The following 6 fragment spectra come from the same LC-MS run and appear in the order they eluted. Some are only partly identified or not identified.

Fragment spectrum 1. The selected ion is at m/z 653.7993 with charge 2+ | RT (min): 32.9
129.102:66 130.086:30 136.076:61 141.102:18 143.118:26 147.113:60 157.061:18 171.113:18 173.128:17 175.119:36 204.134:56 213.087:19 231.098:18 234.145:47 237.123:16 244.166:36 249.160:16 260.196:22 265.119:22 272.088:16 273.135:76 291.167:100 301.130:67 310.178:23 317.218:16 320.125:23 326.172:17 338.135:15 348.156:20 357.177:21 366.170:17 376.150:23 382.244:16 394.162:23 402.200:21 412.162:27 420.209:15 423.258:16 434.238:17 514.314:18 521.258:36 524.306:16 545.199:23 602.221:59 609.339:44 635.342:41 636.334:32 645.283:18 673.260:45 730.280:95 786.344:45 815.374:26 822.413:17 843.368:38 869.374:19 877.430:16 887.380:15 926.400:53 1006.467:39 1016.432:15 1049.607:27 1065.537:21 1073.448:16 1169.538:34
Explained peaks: 147.113 = y1 +K; 234.145 = y2 +S; 420.209 = y3 +E(cam); 521.258 = y4 +T; 877.430 = y7 +DQL; 1006.467 = y8 +E; 1169.538 = y9 +Y; 301.130 = b2 +HY; 545.199 = b4 +ED; 673.260 = b5 +Q; 786.344 = b6 +L; 887.380 = b7 +T; 1073.448 = b8 +E(cam); 129.102 = y1-H2O; 130.086 = y1-NH3; 402.200 = y3-H2O; 412.162 = b3-H2O; 869.374 = b7-H2O; 273.135 = a2; 645.283 = precursor-NH3++; 357.177 = int DQL; 136.076 = imm(Y)
Hits:
1. HYEDQLTE(cam)SK	0.70

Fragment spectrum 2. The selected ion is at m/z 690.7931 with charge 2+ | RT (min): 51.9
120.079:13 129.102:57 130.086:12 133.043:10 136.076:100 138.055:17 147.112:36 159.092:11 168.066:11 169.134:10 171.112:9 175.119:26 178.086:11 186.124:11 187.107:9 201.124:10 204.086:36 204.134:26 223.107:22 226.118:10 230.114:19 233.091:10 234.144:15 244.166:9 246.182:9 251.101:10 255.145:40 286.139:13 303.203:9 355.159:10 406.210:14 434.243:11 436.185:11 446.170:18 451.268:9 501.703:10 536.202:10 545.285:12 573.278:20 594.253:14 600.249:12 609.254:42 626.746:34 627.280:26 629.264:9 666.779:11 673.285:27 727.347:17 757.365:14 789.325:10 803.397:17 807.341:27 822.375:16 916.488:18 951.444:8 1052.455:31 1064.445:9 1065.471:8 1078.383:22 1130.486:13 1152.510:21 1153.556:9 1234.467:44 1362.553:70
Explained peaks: 147.112 = y1 +K; 204.134 = y2 +G; 303.203 = y3 +V; 434.243 = y4 +M; 1130.486 = y12; 609.254 = y13++ +S; 251.101 = b2 +YS; 1078.383 = b11; 1234.467 = b13 +VG; 129.102 = y1-H2O; 130.086 = y1-NH3; 186.124 = y2-H2O; 187.107 = y2-NH3; 600.249 = y13-H2O++; 233.091 = b2-H2O; 223.107 = a2; 136.076 = imm(Y)
Hits:
1. YSGGGSDSVVMVGK with a calcium ion in place of two protons (+37.947 Da) (unlocalised)	0.40

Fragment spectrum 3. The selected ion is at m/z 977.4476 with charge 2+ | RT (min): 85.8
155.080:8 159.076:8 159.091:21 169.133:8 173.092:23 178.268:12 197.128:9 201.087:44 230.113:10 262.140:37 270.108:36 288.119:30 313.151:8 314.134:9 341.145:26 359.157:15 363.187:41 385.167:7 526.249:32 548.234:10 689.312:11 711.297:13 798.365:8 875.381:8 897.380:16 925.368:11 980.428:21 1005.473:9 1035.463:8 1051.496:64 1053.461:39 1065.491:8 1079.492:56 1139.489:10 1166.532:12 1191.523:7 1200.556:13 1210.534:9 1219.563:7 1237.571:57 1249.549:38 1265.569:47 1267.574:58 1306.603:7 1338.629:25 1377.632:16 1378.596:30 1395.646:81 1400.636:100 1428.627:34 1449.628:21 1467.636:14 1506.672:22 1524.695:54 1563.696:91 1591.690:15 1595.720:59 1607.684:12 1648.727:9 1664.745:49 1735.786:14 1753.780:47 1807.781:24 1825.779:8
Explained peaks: none
Hits: no reliable match

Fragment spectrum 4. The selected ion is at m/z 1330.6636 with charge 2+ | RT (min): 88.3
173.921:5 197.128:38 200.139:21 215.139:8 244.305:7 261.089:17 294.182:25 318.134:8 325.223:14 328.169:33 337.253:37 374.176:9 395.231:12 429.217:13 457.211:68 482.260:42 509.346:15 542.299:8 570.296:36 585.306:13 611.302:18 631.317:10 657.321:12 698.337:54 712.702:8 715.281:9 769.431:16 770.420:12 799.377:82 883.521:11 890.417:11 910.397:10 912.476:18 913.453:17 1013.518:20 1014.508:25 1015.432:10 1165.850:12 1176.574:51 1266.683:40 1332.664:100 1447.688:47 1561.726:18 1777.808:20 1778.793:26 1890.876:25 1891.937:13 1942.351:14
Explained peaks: 294.182 = y2 +FK; 395.231 = y3 +T; 482.260 = y4 +S; 611.302 = y5 +E; 698.337 = y6 +S; 799.377 = y7 +T; 912.476 = y8 +L; 1013.518 = y9 +T; 1176.574 = y10 +Y; 1332.664 = y12 +GV; 1447.688 = y13 +N(deam); 1561.726 = y14 +N; 1777.808 = y16 +SE; 1890.876 = y17 +L; 509.346 = b5; 769.431 = b7 +ME; 197.128 = int PV; 200.139 = int AK; 215.139 = int TL; 261.089 = int ME; 325.223 = int KPV; 328.169 = int PVM; 374.176 = int MEL; 457.211 = int PVME; 570.296 = int PVMEL
Hits:
1. LAKPVMELSENN(deam)GVYTLTSESTFK picked at isotope +1	0.90

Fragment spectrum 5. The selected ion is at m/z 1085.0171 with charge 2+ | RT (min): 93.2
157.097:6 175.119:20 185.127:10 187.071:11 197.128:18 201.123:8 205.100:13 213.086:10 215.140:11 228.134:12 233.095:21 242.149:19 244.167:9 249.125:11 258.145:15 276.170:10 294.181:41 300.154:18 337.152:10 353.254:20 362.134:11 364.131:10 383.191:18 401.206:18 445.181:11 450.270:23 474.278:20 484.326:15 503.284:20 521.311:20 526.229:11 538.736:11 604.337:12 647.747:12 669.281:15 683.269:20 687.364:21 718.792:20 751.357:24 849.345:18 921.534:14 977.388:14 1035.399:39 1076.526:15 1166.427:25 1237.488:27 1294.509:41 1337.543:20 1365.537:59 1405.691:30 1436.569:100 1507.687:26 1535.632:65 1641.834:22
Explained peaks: 294.181 = y2 +FK; 450.270 = y4 +GV; 521.311 = y5 +A; 233.095 = b2 +TM; 364.131 = b3 +M; 849.345 = b6 +YQH(cam); 1035.399 = b8 +AD; 1166.427 = b9 +M; 1237.488 = b10 +A; 1294.509 = b11 +G; 647.747 = b11++; 1365.537 = b12 +A; 683.269 = b12++; 1436.569 = b13 +A; 718.792 = b13++; 1535.632 = b14 +V; 276.170 = y2-H2O; 205.100 = a2; 1337.543 = a12; 1076.526 = precursor-NH3++; 157.097 = int GV; 185.127 = int IA; 187.071 = int AD; 228.134 = int AGV; 242.149 = int AAV
Hits:
1. TMMYQH(cam)ADMAGAAVIAGVFK	0.70

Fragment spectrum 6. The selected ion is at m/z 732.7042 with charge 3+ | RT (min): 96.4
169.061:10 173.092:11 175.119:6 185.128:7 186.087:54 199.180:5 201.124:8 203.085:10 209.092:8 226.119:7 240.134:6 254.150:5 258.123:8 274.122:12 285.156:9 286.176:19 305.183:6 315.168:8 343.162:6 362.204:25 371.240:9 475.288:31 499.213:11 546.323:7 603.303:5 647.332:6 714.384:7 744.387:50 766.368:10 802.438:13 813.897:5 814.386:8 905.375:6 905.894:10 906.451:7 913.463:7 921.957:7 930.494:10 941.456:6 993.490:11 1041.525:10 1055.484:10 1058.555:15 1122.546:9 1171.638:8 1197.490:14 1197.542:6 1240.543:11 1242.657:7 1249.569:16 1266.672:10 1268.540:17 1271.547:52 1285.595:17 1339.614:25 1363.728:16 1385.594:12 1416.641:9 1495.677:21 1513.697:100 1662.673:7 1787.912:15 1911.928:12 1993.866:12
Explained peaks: 647.332 = y6; 744.387 = y7 +P; 1122.546 = y10 +E(na)NL; 1285.595 = y11 +Y; 1416.641 = y12 +M; 1513.697 = y13 +P; 813.897 = y14++ +L; 1911.928 = y17 +TAL; 186.087 = b2 +AN; 285.156 = b3 +V; 1339.614 = b12; 315.168 = y6-H2O++; 1495.677 = y13-H2O; 169.061 = b2-NH3; 286.176 = int TAL; 499.213 = int PSENA
Hits:
1. ANVTALLPMYENLPSENAVK + a sodium ion in place of a proton (+21.982 Da) (site open)	0.90

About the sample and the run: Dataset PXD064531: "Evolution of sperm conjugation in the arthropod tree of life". Experimental condition: organism: Cuerna striata; material: spermatostyles (pooled from several males); extract: SDS-PAGE gel slice, in-gel tryptic digest; fraction: gel slice 4. Protease for the digest: trypsin. Mass spectrometer used: Orbitrap Fusion Lumos.